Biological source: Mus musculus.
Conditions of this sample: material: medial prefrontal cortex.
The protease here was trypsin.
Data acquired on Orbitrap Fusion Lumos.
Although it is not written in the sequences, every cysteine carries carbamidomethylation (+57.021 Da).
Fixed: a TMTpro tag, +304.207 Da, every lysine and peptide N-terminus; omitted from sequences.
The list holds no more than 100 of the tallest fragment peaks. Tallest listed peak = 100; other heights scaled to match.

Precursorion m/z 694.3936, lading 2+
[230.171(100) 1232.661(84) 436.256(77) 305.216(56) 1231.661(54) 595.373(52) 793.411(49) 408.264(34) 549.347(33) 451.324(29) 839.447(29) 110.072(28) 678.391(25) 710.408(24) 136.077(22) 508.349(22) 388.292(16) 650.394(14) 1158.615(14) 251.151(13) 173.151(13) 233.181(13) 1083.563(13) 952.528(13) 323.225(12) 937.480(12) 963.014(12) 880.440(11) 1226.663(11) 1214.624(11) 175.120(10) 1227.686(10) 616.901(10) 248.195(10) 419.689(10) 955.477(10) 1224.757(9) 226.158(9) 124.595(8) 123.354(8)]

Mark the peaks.
436.256 (b(1)) | 305.216 (tag ion) | 595.373 (y(3)) | 793.411 (b(4)) | 408.264 (a(1)) | 549.347 (b(2)) | 451.324 (y(1)) | 839.447 (y(5)) | 678.391 (b(3)) | 710.408 (y(4)) | 508.349 (y(2)) | 650.394 (a(3)) | 952.528 (y(6)) | 937.480 (b(6)) | 880.440 (b(5))

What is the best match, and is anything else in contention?
1. MIEDSGK (confidence 0.99)

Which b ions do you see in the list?
b1, b2, b3, b4, b5 and b6.

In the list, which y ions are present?
y1, y2, y3, y4, y5 and y6.